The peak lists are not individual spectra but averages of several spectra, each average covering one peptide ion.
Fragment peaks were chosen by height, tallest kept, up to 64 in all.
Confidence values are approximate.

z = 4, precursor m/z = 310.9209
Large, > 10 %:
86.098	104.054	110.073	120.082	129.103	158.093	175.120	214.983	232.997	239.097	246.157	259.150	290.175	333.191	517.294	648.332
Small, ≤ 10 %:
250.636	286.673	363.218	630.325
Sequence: KPHPGMFLSAR (99%)
Calculated monoisotopic mass: 1239.6546 Da; Residues the ladder does not order: K1-H3, P4-G5, F7-L8
Ions assigned: imm. L/I 86.098; imm. M 104.054; imm. H 110.073; imm. F 120.082; y1-NH3 158.093; y1 175.120; y2 246.157; b5-NH3^2+ 250.636; b5^2+ 259.150; y3 333.191; b3 363.218; b5 517.294; b6-H2O 630.325; b6 648.332

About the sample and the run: Taxon: Escherichia coli. The fragments were produced by HCD.